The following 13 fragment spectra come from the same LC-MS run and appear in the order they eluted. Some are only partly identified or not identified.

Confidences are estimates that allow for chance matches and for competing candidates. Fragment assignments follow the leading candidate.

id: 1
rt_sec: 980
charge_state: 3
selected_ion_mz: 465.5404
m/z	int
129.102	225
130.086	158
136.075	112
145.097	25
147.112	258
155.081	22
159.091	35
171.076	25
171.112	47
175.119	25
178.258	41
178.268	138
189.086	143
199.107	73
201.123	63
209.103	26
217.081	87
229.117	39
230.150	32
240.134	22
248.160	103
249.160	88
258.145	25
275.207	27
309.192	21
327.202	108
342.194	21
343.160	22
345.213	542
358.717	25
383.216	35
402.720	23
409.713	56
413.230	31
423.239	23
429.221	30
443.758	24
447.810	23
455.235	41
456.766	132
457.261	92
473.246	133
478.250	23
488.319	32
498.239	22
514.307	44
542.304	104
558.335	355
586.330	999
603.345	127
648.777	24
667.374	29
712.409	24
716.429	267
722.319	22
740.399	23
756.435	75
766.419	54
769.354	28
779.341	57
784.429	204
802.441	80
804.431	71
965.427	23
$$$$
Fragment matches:
147.112  y1+ +K
478.250  y4+ +HGH
722.319  y6+ +ED
779.341  y7+ +G
965.427  y8+ +W
229.117  b2+ +VE
343.160  b3+ +N
129.102  y1-H2O+
130.086  y1-NH3+
201.123  a2+
159.091  imm. W
Candidate: VENSWGEDHGHK
P(correct): 90%
Not ruled out: none

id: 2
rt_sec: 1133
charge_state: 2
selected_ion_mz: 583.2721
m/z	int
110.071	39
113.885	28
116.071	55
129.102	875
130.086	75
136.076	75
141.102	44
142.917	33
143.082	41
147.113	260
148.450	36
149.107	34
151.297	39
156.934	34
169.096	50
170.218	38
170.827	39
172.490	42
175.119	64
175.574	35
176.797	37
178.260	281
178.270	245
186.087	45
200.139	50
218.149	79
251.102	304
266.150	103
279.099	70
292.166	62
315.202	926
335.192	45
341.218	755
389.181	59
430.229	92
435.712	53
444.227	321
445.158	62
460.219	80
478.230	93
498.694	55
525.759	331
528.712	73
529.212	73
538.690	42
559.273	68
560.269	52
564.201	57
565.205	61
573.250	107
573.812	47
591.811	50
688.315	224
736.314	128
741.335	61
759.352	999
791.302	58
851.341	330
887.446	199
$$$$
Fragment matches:
147.113  y1+ +K
218.149  y2+ +A
315.202  y3+ +P
430.229  y4+ +D
559.273  y5+ +E
688.315  y6+ +E
759.352  y7+ +A
887.446  y8+ +K
444.227  y8++
525.759  y9++ +Y
279.099  b2+ +DY
478.230  b4+ +KA
736.314  b6+ +EE
851.341  b7+ +D
129.102  y1-H2O+
130.086  y1-NH3+
200.139  y2-H2O+
741.335  y7-H2O+
435.712  y8-NH3++
389.181  b3-H2O+
460.219  b4-H2O+
251.102  a2+
141.102  internal PA-CO
169.096  internal PA
292.166  internal YK
445.158  internal AEED
136.076  imm. Y
Candidate: DYKAEEDPAK
P(correct): 99%
Not ruled out: none

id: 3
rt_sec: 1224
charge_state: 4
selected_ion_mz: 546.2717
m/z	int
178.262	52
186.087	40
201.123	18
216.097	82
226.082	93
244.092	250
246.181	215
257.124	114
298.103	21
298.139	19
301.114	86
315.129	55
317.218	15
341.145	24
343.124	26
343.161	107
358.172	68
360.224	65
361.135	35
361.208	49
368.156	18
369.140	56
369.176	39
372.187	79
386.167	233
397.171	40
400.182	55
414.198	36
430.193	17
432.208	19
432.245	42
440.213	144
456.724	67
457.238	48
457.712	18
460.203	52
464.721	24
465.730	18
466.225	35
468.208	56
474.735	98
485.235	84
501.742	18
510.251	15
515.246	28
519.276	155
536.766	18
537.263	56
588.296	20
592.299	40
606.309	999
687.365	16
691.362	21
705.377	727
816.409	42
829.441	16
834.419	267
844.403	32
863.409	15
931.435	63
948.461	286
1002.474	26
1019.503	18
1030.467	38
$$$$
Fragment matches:
519.276  y4+
606.309  y5+ +S
863.409  y7+ +QE
432.208  y7++
1019.503  y8+ +R
510.251  y8++
588.296  y5-H2O+
1002.474  y8-NH3+
501.742  y8-NH3++
536.766  y9-H2O++
537.263  y9-NH3++
Candidate: IGHPDSKDIEARQESLAC[Carbamidomethyl]R
P(correct): 60%
Not ruled out: none
Another precursor seems to contribute: AANEVSSADVK, 2+, precursor 545.77. Ions: y2+ 246.181, b3+ 257.124, y3+ 361.208, b4+ 386.167, y4+ 432.245, b5+ 485.235, y7+ 705.377

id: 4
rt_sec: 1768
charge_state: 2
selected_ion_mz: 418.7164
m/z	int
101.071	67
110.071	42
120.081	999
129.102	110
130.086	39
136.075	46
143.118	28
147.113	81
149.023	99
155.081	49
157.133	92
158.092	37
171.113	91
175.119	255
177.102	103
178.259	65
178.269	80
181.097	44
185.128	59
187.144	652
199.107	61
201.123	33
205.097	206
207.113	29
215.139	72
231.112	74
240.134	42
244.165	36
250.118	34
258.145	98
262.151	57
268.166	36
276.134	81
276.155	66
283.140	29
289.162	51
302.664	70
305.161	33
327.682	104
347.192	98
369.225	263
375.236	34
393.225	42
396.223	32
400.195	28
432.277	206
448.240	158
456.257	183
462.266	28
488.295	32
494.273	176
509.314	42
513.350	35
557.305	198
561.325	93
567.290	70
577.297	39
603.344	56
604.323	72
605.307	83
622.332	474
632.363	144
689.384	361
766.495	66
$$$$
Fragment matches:
175.119  y1+ +R
369.225  y3+ +PP
456.257  y4+ +S
557.305  y5+ +T
327.682  y6++ +P
158.092  y1-NH3+
155.081  a2+
101.071  imm. Q
Candidate: [Gln->pyro-Glu]-QAPTSPPR
P(correct): 90%
Not ruled out: none
Another precursor seems to contribute: FGALTAEK, 2+, precursor 418.73. Ions: y1+ 147.113, b2+ 205.097, b3+ 276.134, y2+ 276.155, y3+ 347.192, y4+ 448.240, y5+ 561.325, y6+ 632.363, y7+ 689.384

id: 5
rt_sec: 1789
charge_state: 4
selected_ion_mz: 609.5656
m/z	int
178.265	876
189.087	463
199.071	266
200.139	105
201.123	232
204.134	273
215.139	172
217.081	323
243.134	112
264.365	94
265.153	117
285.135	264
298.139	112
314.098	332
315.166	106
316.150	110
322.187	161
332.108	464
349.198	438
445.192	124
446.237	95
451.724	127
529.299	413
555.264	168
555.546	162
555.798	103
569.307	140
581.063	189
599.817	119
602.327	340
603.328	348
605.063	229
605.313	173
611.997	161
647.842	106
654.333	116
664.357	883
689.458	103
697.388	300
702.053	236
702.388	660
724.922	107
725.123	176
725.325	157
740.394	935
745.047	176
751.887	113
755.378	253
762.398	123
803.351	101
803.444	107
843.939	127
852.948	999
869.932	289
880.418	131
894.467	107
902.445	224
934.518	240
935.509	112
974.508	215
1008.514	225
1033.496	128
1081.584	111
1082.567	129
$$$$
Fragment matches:
204.134  y2+ +GK
529.299  y5+ +PVE
265.153  y5++
697.388  y7+ +PA
349.198  y7++
852.948  y16++
664.357  y19+++ +SAK
702.053  y20+++ +I
740.394  y21+++ +D
555.546  y21++++
217.081  b2+ +DT
332.108  b3+ +D
445.192  b4+ +I
869.932  b16++
315.166  y3-H2O+
316.150  y3-NH3+
702.388  y13-H2O++
843.939  y16-H2O++
199.071  b2-H2O+
314.098  b3-H2O+
189.087  a2+
605.063  parent-H2O++++
605.313  parent-NH3++++
200.139  internal AK
201.123  internal IS
555.798  y21++++ M+1
Candidate: DTDISAKPEGVREPDKPAPVEGK
P(correct): 90%
Not ruled out: none

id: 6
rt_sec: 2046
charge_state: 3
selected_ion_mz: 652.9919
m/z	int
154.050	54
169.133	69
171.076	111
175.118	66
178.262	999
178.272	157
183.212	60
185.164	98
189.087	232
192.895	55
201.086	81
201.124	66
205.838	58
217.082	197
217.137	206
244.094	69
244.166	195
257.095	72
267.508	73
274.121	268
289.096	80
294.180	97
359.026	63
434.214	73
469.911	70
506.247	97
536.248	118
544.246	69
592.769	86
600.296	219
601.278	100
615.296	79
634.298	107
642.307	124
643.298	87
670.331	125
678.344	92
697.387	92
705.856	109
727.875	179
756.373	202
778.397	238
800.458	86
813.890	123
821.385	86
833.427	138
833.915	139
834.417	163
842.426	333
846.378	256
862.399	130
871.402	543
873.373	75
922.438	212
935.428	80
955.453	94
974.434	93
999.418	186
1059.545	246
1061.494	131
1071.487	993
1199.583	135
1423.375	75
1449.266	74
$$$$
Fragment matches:
175.118  y1+ +R
434.214  y3+ +VC[Carbamidomethyl]
634.298  y5+ +EA
846.378  y7+ +PD
974.434  y9+ +GA
1071.487  y10+ +P
536.248  y10++
1199.583  y11+ +K
600.296  y11++
678.344  y13++ +GV
727.875  y14++ +V
778.397  y15++ +T
842.426  y16++ +Q
922.438  y17++ +C[Carbamidomethyl]
615.296  y17+++
274.121  b2+ +IC[Carbamidomethyl]
833.427  y16-H2O++
833.915  y16-NH3++
834.417  y16-NH3++ M+1
Candidate: IC[Carbamidomethyl]QTVGVKPGAPDEAVC[Carbamidomethyl]R
P(correct): 99%
Not ruled out: none

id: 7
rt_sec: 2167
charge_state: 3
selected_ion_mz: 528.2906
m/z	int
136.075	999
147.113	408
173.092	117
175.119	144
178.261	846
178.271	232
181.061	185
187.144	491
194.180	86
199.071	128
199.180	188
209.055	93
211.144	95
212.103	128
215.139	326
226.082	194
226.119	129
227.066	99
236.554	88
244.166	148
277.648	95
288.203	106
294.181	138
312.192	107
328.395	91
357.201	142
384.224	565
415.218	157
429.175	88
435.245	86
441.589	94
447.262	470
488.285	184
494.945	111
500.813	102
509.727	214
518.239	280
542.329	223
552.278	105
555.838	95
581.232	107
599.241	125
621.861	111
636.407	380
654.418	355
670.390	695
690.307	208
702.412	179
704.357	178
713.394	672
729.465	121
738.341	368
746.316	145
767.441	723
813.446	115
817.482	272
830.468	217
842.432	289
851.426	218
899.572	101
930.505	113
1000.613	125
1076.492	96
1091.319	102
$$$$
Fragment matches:
147.113  y1+ +K
244.166  y2+ +P
488.285  y4+ +PF
729.465  y6+ +IK
899.572  y8+ +AV
1000.613  y9+ +T
500.813  y9++
621.861  y11++ +NQ
670.390  y12++ +P
447.262  y12+++
555.838  y10-H2O++
226.082  b2-H2O+
227.066  b2-NH3+
Candidate: ENPNQTAVIKPFPK
P(correct): 99%
Not ruled out: none

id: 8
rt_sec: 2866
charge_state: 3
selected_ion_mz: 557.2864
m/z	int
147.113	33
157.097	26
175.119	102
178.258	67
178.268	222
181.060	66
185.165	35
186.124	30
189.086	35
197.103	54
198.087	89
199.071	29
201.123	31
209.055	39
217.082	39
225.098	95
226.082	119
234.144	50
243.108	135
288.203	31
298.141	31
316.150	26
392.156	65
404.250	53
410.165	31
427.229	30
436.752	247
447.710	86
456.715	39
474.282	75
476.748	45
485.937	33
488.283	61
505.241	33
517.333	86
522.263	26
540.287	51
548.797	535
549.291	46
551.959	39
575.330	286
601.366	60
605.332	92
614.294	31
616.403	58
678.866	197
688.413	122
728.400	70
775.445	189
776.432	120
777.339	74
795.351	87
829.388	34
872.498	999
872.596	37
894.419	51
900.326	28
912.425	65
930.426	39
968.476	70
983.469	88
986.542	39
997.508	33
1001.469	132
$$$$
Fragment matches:
147.113  y1+ +K
234.144  y2+ +S
404.250  y4+ +GI
517.333  y5+ +L
616.403  y6+ +V
776.432  y7+ +C[Carbamidomethyl]
795.351  b7+
894.419  b8+ +V
447.710  b8++
777.339  b7-H2O+
Candidate: KFTTDDSVC[Carbamidomethyl]VLGISK
P(correct): 90%
Not ruled out: none
Another precursor seems to contribute: QNPSITWIR, 2+, precursor 557.80. Ions: y1+ 175.119, b2+ 243.108, y2+ 288.203, y3+ 474.282, y4+ 575.330, y5+ 688.413, y6+ 775.445, y7+ 872.498, y8+ 986.542

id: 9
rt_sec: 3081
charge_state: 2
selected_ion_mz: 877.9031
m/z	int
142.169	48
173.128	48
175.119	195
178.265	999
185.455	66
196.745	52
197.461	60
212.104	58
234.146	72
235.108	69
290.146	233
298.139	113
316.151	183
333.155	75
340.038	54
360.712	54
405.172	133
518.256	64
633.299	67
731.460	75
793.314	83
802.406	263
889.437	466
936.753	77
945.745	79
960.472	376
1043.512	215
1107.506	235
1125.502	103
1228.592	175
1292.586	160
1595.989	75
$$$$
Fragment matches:
175.119  y1+ +R
290.146  y2+ +D
405.172  y3+ +D
518.256  y4+ +I
802.406  y7+ +GLN
889.437  y8+ +S
960.472  y9+ +A
1107.506  y10+ +M[Oxidation]
1292.586  y12+ +GQ
316.151  b3+ +ISD
1043.512  y10-CH4SO+
1228.592  y12-CH4SO+
298.139  b3-H2O+
173.128  a2+
333.155  internal FGQ
Candidate: ISDFGQM[Oxidation]ASGLNIDDR
P(correct): 99%
Not ruled out: none

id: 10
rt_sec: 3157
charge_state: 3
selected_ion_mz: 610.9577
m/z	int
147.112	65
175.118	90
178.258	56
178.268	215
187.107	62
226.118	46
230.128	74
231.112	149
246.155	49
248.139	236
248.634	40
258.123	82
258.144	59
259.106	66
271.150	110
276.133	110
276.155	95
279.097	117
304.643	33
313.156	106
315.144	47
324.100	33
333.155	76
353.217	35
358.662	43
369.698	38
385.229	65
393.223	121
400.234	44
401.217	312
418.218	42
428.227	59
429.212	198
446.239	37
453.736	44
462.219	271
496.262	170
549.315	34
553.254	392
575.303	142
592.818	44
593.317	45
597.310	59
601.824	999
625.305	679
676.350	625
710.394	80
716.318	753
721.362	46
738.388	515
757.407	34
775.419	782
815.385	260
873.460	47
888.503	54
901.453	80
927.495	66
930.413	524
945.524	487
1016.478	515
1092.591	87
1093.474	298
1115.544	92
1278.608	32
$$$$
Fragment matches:
175.118  y1+ +R
246.155  y2+ +A
393.223  y3+ +F
553.254  y4+ +C[Carbamidomethyl]
716.318  y5+ +Y
358.662  y5++
815.385  y6+ +V
930.413  y7+ +D
1093.474  y8+ +Y
271.150  b2+ +RN
496.262  b4+ +PQ
248.634  b4++
625.305  b5+ +E
313.156  b5++
738.388  b6+ +L
369.698  b6++
901.453  b7+ +Y
1016.478  b8+ +D
1115.544  b9+ +V
1278.608  b10+ +Y
304.643  b5-NH3++
721.362  b6-NH3+
597.310  a5+
710.394  a6+
873.460  a7+
226.118  internal PQ
279.097  internal YD
324.100  internal YC[Carbamidomethyl]
Candidate: RNPQELYDVYC[Carbamidomethyl]FAR
P(correct): 99%
Not ruled out: none
Another precursor seems to contribute: QFGIVTIGEEK, 2+, precursor 610.83. Ions: y1+ 147.112, b2+ 276.133, y2+ 276.155, b3+ 333.155, b4+ 446.239, y4+ 462.219, y5+ 575.303, y6+ 676.350, y7+ 775.419, y8+ 888.503, y9+ 945.524, y10+ 1092.591

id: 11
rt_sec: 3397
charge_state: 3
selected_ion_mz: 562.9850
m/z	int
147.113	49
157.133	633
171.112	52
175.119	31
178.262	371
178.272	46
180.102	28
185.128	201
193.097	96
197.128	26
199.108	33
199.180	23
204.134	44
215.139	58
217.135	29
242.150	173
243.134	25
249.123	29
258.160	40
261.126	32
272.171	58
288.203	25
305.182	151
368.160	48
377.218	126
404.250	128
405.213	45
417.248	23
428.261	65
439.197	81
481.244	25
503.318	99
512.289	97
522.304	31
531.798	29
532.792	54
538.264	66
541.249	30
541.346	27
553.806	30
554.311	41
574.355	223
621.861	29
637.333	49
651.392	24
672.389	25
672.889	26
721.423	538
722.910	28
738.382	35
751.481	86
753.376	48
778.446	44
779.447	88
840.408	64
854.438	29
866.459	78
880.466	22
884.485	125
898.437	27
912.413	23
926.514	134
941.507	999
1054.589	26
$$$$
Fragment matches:
175.119  y1+ +R
428.261  y4+ +PVG
541.346  y5+ +L
751.481  y7+ +PL
621.861  y11++
672.389  y12++ +T
722.910  y13++ +T
779.447  y14++ +L
243.134  b2+ +EL
215.139  a2+
672.889  y12++ M+1
Candidate: ELTTEFSKPLLPVGR
P(correct): 90%
Not ruled out: none
Another precursor seems to contribute: ALGYFAVVTGK, 2+, precursor 563.32. Ions: y1+ 147.113, b2+ 185.128, y2+ 204.134, b3+ 242.150, y3+ 305.182, y4+ 404.250, b4+ 405.213, y5+ 503.318, y6+ 574.355, y7+ 721.423, y8+ 884.485, y9+ 941.507, y10+ 1054.589

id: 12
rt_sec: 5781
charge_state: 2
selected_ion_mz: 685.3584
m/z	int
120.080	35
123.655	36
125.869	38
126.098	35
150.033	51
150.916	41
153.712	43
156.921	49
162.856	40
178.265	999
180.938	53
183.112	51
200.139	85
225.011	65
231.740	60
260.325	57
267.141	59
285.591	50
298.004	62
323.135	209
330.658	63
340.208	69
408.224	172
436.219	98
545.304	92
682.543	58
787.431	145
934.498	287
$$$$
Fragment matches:
545.304  y4+
787.431  y6+ +EI
934.498  y7+ +F
323.135  b3+ +[Gln->pyro-Glu]-QPN
436.219  b4+ +I
408.224  a4+
120.080  imm. F
Candidate: [Gln->pyro-Glu]-QPNIFEILQER
P(correct): 90%
Not ruled out: none

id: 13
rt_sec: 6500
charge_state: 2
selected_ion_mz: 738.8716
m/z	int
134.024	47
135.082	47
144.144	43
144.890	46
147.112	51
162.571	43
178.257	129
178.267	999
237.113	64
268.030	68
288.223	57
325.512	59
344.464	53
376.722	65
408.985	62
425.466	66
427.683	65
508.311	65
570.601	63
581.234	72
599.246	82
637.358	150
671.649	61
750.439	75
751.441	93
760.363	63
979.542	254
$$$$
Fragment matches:
147.112  y1+ +K
637.358  y6+
750.439  y7+ +L
Candidate: DYFGPFLTSSKSK
P(correct): 90%
Not ruled out: none

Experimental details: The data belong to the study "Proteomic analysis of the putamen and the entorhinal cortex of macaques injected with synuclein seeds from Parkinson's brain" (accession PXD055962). Putamen and entorhinal cortex patches lysed in RIPA; 5 µg protein short SDS-PAGE, in-gel trypsin digestion, peptide extraction; label-free LC-MS/MS on Orbitrap Fusion Lumos. Sample details: organism: Papio (baboon). Peptides were generated by digestion with trypsin. The measurements used Orbitrap Fusion Lumos as the mass spectrometer and HCD for fragmentation.